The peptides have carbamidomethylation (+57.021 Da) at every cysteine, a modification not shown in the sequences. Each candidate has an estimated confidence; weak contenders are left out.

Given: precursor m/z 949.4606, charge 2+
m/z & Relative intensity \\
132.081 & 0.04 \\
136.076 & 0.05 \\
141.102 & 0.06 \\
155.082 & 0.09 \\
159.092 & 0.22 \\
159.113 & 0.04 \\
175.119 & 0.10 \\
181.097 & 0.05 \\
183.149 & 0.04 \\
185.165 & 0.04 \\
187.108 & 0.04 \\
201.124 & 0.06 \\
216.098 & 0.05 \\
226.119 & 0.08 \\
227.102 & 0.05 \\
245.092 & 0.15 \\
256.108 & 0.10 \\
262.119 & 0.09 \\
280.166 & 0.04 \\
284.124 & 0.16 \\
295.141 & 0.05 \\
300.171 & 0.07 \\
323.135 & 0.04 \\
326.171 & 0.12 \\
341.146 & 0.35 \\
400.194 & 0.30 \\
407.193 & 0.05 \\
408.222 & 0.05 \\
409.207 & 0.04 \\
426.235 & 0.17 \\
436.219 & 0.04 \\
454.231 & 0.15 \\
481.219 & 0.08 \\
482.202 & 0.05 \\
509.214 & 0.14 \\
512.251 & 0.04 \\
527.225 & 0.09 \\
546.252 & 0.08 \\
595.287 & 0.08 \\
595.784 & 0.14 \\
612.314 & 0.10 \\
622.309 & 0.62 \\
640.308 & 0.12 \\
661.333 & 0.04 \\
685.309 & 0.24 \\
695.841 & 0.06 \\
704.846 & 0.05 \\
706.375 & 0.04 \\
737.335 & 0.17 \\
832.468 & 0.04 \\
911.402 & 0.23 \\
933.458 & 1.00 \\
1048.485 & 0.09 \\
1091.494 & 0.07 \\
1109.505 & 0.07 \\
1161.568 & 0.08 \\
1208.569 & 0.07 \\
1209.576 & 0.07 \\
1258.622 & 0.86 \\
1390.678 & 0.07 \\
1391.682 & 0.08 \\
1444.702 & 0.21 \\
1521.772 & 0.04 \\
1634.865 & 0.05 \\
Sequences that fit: {"GPADIWPLDPVN[Deamidated]GGWFR": "90%"}
Mods: deamidation on N12
Calculated mass: 1896.9159 Da
Error: -4.9 ppm
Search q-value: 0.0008
Neutral mass: 1896.907 Da
Peak identities: 155.082 -> b2+; 159.092 -> imm W; 175.119 -> y1+; 226.119 -> b3+; 284.124 -> PAD internal; 300.171 -> IW internal; 323.135 -> b4-H2O+; 326.171 -> PLD internal; 341.146 -> b4+; 426.235 -> a5+; 436.219 -> b5-H2O+; 454.231 -> b5+; 512.251 -> DIWP internal; 612.314 -> a6+; 622.309 -> y5+; 640.308 -> b6+; 737.335 -> y6+; 933.458 -> y8+; 1048.485 -> y9+; 1161.568 -> y10+; 1258.622 -> y11+; 1444.702 -> y12+

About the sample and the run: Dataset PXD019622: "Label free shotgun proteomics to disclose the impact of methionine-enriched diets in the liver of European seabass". Organism: Dicentrarchus labrax. Sample details: material: liver; time: 85 days of feeding. Enzyme used for proteolysis: trypsin. Instrument: Q Exactive.